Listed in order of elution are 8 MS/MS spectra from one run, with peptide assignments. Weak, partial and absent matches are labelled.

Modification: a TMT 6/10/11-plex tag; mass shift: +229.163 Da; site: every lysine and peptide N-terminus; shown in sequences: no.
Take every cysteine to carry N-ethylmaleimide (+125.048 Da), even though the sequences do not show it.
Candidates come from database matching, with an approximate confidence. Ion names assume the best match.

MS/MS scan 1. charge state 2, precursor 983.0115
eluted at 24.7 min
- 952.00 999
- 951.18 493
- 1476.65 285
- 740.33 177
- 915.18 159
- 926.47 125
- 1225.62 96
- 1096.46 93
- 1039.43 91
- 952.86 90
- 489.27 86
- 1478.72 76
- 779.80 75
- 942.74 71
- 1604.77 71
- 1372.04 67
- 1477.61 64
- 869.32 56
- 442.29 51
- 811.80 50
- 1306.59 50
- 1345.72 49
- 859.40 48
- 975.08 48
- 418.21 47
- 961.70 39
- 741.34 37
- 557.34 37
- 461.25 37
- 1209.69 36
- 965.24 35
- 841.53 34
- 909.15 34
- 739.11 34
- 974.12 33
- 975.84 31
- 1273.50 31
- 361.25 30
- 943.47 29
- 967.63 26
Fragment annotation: 442.29 y4, 740.33 y7, 1039.43 y10, 1096.46 y11, 1209.69 y12, 1306.59 y13, 1476.65 y15, 1604.77 y17, 361.25 b1, 418.21 b2, 489.27 b3, 1225.62 b11, 1345.72 y14-H2O, 461.25 a3, 841.53 a7, 926.47 b8 or y9, 974.12 prec-H2O^2, 741.34 y7+i, 1477.61 y15+i
Best hit: MGAP(+15.99)GPIGIGEP(+15.99)GQP(+15.99)GPR, 70%; something unlisted, 30%

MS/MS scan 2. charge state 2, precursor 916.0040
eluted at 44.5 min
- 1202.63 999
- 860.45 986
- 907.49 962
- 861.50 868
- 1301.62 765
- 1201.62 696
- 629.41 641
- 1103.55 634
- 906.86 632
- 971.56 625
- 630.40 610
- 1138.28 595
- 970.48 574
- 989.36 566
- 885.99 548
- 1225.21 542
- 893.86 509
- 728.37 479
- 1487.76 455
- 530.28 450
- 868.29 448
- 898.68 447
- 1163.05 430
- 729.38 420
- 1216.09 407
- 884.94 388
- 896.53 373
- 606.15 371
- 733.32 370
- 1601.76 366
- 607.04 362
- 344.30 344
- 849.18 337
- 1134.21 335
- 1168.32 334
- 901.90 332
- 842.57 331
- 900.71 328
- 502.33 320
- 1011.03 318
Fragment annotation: 860.45 y7, 989.36 y8, 1201.62 y10, 344.30 b1, 530.28 b2, 629.41 b3, 728.37 b4, 970.48 b6, 502.33 a2, 906.86 prec-H2O^2
Best hit: NWVVLEGLNTHYR as its M+1 isotope, 99%
Intensity explained: 28%; Backbone bonds with an ion: 6 of 12

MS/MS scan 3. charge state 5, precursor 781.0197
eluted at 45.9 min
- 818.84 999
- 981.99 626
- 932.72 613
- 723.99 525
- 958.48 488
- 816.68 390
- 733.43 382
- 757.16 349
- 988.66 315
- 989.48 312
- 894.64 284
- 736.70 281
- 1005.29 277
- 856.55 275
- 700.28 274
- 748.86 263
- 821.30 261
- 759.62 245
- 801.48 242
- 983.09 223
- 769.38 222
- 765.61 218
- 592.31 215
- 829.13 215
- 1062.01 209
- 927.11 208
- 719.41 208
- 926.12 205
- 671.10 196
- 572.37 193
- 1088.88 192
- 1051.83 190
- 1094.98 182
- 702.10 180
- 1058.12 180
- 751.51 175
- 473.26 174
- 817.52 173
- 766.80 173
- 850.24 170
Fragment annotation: 592.31 y3, 733.43 y15^3, 757.16 y16^3, 818.84 y18^3, 932.72 y21^3, 572.37 b3, 700.28 b4, 723.99 b10^2
Best hit: TQLQEQFDNLNAAHETTKLEIEASHSEK as its M+2 isotope, 85%; something unlisted, 15%
Intensity explained: 31%; Backbone bonds with an ion: 7 of 27

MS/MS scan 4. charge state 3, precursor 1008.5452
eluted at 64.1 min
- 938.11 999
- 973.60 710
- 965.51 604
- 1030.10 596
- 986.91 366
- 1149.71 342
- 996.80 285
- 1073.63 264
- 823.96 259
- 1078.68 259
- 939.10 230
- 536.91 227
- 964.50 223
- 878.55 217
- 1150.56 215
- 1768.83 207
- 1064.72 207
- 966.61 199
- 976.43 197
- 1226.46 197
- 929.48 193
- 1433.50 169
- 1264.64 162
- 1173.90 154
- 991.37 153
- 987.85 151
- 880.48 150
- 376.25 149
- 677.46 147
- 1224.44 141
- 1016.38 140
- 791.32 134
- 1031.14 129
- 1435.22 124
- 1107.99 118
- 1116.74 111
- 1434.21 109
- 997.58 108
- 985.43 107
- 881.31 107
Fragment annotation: 376.25 y1, 677.46 y4, 878.55 y6, 965.51 y7, 1078.68 y8, 1149.71 y9, 1264.64 y10, 976.43 y17^2, 536.91 b7^2, 823.96 b13^2, 880.48 b14^2, 938.11 b15^2, 973.60 b16^2, 1030.10 b17^2, 1073.63 b18^2, 964.50 b16-H2O^2, 1064.72 b18-H2O^2, 966.61 y7+i, 1150.56 y9+i
Best hit: VLFRPS(+27.99)DATNSSNLDALSSNTSLK, 20%; VLFRPSDATNS(+27.99)SNLDALSSNTSLK, 5%; VLFRPSDATNSS(+27.99)NLDALSSNTSLK, 5%; something unlisted, 70%
Positional isomers that this scan does not fully resolve.

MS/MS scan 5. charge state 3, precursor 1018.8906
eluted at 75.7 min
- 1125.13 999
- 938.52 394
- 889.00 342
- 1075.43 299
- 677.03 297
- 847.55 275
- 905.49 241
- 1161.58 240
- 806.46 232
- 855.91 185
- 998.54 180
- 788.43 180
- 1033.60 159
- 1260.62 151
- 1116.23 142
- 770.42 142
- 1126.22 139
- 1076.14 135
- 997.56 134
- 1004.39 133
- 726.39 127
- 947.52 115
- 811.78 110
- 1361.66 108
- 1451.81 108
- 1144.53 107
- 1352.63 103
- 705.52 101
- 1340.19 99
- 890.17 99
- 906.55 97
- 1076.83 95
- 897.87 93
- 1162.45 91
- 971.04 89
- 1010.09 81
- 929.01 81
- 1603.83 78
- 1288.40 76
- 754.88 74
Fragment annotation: 705.52 y4, 806.46 y5, 905.49 y6, 1033.60 y7, 1161.58 y8, 1260.62 y9, 1361.66 y10, 1603.83 y14, 1288.40 y24^2, 1352.63 b11, 677.03 b11^2, 1451.81 b12, 726.39 b12^2, 754.88 b13^2, 811.78 b15^2, 847.55 b16^2, 897.87 b17^2, 947.52 b18^2, 1075.43 b20^2, 1125.13 b21^2, 1340.19 b25^2, 788.43 y5-H2O, 1144.53 y8-NH3, 889.00 b17-H2O^2, 938.52 b18-H2O^2, 1116.23 b21-H2O^2, 906.55 y6+i, 1162.45 y8+i
Best hit: LHGGTPANFLDVGGGATVQQVTE(-18.01)AFK, 60%; LHGGTPANFLDVGGGATVQQVT(-18.01)EAFK, 25%; something unlisted, 15%
Positional isomers that this scan does not fully resolve.

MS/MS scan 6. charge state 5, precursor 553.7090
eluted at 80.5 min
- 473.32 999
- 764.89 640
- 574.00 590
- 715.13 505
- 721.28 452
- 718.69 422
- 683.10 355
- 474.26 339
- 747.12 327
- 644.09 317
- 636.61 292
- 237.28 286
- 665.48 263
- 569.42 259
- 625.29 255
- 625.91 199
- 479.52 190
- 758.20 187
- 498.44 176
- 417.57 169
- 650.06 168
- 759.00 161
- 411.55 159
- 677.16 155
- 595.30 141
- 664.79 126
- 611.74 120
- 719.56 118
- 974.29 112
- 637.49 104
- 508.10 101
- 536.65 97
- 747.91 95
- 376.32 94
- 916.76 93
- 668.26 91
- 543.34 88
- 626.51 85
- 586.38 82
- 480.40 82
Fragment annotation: 376.32 y1, 473.32 y2, 237.28 y2^2, 636.61 y9^2, 664.79 y10^2, 758.20 y12^2, 595.30 b3, 718.69 b9^2, 747.12 b10^2, 916.76 b13^2, 974.29 b14^2, 586.38 y3-H2O, 474.26 y2+i
Best hit: FSMPSLKGEGPELDVNMPK as its M+1 isotope, 98%
Intensity explained: 37%; Backbone bonds with an ion: 8 of 18

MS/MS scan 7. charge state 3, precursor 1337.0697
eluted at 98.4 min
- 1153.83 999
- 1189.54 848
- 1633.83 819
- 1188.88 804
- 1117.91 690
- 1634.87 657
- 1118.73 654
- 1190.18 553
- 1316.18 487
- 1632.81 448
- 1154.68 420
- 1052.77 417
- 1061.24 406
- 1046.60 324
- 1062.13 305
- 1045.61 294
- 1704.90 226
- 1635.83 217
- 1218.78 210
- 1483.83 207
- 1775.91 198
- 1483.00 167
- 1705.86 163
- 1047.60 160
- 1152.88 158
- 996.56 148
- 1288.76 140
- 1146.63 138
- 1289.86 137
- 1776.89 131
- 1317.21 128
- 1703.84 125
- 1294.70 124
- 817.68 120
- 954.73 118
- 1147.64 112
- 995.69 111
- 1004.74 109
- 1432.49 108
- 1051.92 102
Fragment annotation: 1045.61 y7, 1146.63 y8, 1632.81 y12, 1703.84 y13, 1004.74 b15^2, 1061.24 b16^2, 1117.91 b17^2, 1188.88 b19^2, 995.69 b15-H2O^2, 1051.92 y17^2 or b16-H2O^2, 1147.64 y8+i
Best hit: KEQGTLTGMNETSATLIAAPQNFTPSMILQK as its M+1 isotope, 30%; KEQGTLTGMNETSATLIAAPQN(+0.98)FTPSMILQK, 15%; KEQGTLTGMNETSATLIAAPQ(+0.98)NFTPSMILQK, 15%; KEQGTLTGMNETSATLIAAPQNFTPSMILQ(+0.98)K, 10%; something unlisted, 30%

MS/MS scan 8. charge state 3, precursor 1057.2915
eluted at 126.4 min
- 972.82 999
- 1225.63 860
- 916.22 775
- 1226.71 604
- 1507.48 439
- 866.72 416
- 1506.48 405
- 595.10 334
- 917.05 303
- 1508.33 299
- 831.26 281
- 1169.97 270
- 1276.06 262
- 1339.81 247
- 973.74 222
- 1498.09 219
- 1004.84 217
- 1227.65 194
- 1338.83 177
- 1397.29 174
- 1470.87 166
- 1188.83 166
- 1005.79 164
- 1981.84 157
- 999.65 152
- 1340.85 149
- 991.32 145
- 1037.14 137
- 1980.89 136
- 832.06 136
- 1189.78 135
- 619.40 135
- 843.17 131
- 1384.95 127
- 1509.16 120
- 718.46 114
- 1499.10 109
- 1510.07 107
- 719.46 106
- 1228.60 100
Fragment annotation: 999.65 y6, 1225.63 y8, 1338.83 y9, 991.32 y14^2, 1169.97 y15^2, 1276.06 y17^2, 1397.29 y19^2, 619.40 b3, 718.46 b4, 1188.83 b6, 595.10 b6^2, 831.26 b9^2, 866.72 b10^2, 916.22 b11^2, 972.82 b12^2, 1384.95 b17^2, 1498.09 b19^2, 1189.78 b6+i, 1226.71 y8+i
Best hit: FLEVIKPFCAVLPEIQKPER as its M+1 isotope, 90%
Intensity explained: 61%; Backbone bonds with an ion: 12 of 19

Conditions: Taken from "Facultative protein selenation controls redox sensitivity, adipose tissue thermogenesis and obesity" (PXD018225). The analysed material came from Mus musculus. Digestion enzyme: trypsin. Acquisition: CID on LTQ Orbitrap Velos. The fragment scans are low resolution (about ±0.5 m/z).